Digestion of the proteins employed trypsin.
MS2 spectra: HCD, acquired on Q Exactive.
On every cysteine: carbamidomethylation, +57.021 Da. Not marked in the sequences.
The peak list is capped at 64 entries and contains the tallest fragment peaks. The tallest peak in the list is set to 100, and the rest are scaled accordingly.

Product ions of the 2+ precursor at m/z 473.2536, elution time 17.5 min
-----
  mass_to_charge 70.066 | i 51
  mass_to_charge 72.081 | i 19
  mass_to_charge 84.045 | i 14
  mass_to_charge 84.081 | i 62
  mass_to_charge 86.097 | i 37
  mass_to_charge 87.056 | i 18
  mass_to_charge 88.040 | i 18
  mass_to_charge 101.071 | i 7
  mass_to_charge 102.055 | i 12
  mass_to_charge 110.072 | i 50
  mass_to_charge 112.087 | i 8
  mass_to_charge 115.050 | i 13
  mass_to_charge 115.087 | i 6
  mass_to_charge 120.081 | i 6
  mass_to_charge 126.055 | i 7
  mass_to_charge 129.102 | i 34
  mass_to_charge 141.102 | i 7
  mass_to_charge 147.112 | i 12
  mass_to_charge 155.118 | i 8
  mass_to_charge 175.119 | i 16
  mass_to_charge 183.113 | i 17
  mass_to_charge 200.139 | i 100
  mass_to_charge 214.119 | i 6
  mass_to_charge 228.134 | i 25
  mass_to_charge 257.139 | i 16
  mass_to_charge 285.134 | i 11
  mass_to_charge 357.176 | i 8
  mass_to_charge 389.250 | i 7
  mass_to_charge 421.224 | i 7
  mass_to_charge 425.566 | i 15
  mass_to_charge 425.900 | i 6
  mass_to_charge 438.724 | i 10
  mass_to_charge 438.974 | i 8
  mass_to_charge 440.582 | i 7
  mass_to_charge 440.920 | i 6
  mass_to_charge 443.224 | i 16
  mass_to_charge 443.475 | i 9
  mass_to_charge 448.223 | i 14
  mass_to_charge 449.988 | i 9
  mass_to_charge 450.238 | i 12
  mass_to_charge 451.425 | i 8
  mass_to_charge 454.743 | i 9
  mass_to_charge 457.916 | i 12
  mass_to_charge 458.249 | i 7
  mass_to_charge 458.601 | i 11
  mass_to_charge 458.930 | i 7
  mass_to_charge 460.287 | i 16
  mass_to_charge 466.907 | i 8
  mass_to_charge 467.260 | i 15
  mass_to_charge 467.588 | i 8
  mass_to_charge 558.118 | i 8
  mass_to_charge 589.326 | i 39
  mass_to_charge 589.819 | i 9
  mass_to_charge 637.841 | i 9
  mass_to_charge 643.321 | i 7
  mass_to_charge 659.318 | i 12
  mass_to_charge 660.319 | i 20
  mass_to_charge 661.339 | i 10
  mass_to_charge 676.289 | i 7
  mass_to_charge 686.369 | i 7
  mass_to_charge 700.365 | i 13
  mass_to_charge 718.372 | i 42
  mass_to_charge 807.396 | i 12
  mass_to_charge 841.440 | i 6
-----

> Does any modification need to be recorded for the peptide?
Yep: a diglycine remnant of ubiquitin on K6.

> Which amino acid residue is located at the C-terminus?
Residue: lysine (K).

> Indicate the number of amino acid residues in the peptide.
7 residues in total.

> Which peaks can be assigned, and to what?
147.112  y1
389.250  y2
460.287  y3
589.326  y4
718.372  y5
228.134  b2
357.176  b3
129.102  y1-H2O
700.365  y5-H2O
87.056  a1
200.139  a2
443.224  internal EAK(gg)
84.045  immonium E-H2O
84.081  immonium K-NH3
86.097  immonium L/I
102.055  immonium E

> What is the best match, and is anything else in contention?
NLEEAK(gg)K - almost certain, 99%

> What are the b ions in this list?
b2 and b3.

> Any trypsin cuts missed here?
Missed cleavages: none.

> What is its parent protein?
Asparagine--tRNA ligase, cytoplasmic (Nars1, Q8BP47), residues 105 to 111.